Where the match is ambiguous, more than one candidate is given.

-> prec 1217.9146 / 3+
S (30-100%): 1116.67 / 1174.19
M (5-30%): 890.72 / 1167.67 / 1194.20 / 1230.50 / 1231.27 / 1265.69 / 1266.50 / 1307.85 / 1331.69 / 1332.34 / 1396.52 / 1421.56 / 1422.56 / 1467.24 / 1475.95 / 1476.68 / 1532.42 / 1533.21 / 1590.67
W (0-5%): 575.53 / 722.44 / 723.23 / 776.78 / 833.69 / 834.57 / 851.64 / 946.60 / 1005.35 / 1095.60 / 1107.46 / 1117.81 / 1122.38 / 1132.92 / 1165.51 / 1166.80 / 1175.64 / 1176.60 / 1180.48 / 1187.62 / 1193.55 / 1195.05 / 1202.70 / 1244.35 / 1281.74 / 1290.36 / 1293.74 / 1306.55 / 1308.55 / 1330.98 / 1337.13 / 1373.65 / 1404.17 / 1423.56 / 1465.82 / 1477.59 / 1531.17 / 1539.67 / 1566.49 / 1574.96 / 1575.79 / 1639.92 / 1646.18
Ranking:
#1 GEASEDLC(cam)EMALDPELLLLRDDGEEEFAGAK(tmt)	99%
Elemental formula: C152[13C]4H248N37[15N]O58S2
Share of listed intensity explained: 22%
Backbone bonds with an ion: 13 of 30
Protein: Cell cycle and apoptosis regulator protein 2 (CCAR2, Q8N163)
Location: 637-667
Taxon: Homo sapiens
Precursor neutral mass: 3650.722 Da
Residues whose order the peaks leave open: G1-D6, C8-M10, P14-L16, L17-R20, D22-E25, G29-K31
Peak annotations:
m/z 575.53: y4
m/z 722.44: y5
m/z 851.64: y6
m/z 1281.74: y10
m/z 1396.52: y11
m/z 946.60: y15^2
m/z 1230.50: y20^2
m/z 1265.69: y21^2
m/z 1475.95: y24^2
m/z 1532.42: y25^2
m/z 1122.38: b10
m/z 1193.55: b11
m/z 1306.55: b12
m/z 1421.56: b13
m/z 1465.82: b26^2
m/z 1574.96: b28^2
m/z 1422.56: b13 iso1

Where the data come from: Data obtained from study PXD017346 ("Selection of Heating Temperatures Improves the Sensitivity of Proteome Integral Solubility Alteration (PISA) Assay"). The biological source of the sample is Homo sapiens. Sample details: material: cell line lysate. Proteolysis: trypsin. Spectra from Orbitrap Fusion, fragmentation method CID. MS2 resolution: low (0.5 m/z tolerance).